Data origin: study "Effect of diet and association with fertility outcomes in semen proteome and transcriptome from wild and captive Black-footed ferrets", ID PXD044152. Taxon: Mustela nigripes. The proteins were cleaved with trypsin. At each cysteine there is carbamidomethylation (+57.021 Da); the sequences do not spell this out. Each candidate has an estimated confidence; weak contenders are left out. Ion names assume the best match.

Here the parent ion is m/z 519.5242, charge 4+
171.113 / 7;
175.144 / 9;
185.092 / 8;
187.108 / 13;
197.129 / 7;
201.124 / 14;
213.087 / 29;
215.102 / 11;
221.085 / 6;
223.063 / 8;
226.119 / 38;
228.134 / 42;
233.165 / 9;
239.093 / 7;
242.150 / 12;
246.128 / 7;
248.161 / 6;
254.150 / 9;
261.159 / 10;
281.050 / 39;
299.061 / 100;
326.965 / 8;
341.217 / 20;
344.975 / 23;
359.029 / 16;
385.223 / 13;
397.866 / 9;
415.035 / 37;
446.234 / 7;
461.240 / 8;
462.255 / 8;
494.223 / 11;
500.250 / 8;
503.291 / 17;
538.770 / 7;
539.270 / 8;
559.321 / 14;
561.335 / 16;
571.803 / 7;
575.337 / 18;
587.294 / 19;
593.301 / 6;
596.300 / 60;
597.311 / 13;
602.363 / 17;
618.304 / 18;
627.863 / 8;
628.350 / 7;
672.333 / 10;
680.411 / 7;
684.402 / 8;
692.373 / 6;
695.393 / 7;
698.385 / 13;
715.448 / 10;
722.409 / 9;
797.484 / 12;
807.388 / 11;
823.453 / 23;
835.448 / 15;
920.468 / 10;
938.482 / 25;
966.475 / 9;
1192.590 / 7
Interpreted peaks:
248.16,y2 +TK
385.22,y3 +H
500.25,y4 +D
698.39,y6 +VV
835.45,y7 +H
966.48,y8 +M
596.30,y10^2 +PQ
397.87,y10^3
228.13,b2 +VQ
341.22,b3 +I
559.32,b5 +FA
538.77,y9-H2O^2
539.27,y9-NH3^2
587.29,y10-H2O^2
Leading candidate: VQIFAPDIPQMHVVDHTK (very strong)
Mods: none
Theoretical neutral mass: 2074.0670 Da
Intensity explained: 25%
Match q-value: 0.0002
Precursor neutral mass: 2074.068 Da
Stretches of unproven order: V1-Q2, F4-A5, P6-I8, P9-Q10, T17-K18
Likely also present: HVAYFPQIVSVAAR (3+), giving y5 503.29, y6 602.36, b5 618.30, y7 715.45